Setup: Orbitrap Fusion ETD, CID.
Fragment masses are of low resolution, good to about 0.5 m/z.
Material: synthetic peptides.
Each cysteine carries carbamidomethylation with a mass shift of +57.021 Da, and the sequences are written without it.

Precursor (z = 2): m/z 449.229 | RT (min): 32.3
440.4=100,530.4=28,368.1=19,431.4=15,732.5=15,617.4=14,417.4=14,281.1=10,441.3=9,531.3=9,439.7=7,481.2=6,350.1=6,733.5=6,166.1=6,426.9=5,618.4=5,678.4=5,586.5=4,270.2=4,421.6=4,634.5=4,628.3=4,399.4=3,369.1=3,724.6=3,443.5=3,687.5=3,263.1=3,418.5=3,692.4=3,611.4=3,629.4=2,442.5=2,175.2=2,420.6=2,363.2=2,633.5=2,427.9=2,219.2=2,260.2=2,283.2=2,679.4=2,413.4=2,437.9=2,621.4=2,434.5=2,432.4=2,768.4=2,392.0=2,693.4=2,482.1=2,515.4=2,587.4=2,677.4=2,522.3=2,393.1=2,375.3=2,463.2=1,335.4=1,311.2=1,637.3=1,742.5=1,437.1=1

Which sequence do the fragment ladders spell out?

The precursor m/z of 449.229 at charge 2+ translates to a neutral mass of 896.443 Da.

y ions in order from the C-terminus, measured from water plus a proton (19.018):
y1 166.1: +147.1 = maybe F, or M(+15.99)
y2 281.1: +115.0 = D
y3 368.1: +87.0 = S
y4 481.2: +113.1 = L/I
y5 628.3: +147.1 = F
The last y ion falls 269.2 short of MH+, which corresponds to possibly L/I + R

b ladder, read from the N-terminal end, beginning with a proton (1.007):
b2 270.2: +269.2 = possibly L/I + R
b3 417.4: +147.2 = F
b4 530.4: +113.0 = L/I
b5 617.4: +87.0 = S
b6 732.5: +115.1 = D
How far from the last b ion to MH+ minus water? 146.9 = maybe F, or M(+15.99)

What the steps support is (269.2 Da)FLSD(147.1 Da); they leave the rest open. Read L as L or I.

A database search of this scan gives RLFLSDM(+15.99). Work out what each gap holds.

The gap of 269.2 is RL, calculated 269.185.
The gap of 147.1 is M(+15.99), calculated 147.035.
Peptide mass: 896.443 Da (calculated).

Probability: 99%
What each peak is: {"166.1": "y1", "263.1": "y2-H2O", "270.2": "b2", "281.1": "y2", "350.1": "y3-H2O", "368.1": "y3", "369.1": "y3 iso1", "399.4": "b3-H2O", "417.4": "b3", "418.5": "b3 iso1", "440.4": "p-H2O²⁺", "481.2": "y4", "482.1": "y4 iso1", "530.4": "b4", "531.3": "b4 iso1", "617.4": "b5", "618.4": "b5 iso1", "628.3": "y5", "732.5": "b6", "733.5": "b6 iso1"}